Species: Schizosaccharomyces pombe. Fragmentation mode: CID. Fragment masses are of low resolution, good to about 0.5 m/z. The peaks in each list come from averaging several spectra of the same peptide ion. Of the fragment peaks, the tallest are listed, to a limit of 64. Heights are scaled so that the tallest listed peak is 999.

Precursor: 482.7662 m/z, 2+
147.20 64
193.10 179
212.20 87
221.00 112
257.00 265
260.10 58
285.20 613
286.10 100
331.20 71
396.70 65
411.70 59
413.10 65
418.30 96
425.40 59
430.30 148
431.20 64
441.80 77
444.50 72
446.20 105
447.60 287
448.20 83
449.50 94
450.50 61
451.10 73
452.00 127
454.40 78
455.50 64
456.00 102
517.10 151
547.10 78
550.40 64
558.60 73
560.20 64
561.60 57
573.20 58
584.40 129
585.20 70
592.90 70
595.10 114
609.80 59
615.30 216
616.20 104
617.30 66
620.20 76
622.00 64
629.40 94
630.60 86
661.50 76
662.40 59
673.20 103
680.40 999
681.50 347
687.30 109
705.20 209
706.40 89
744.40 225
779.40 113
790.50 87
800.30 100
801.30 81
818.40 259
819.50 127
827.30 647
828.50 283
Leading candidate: HFYVSALK (prob. 0.99)
Mods: none
Chemical formula: C47H69N11O11
Protein match: Putative hydrolase C777.06c (SPCC777.06c, O74545)
Protein's organism: Schizosaccharomyces pombe
What each peak is: 147.20 y(1), 260.10 y(2), 331.20 y(3), 418.30 y(4), 517.10 y(5), 680.40 y(6), 827.30 y(7), 285.20 b(2), 448.20 b(3), 547.10 b(4), 705.20 b(6), 818.40 b(7), 687.30 b(6)-H2O, 800.30 b(7)-H2O, 257.00 a(2), 681.50 y(6) iso1, 819.50 b(7) iso1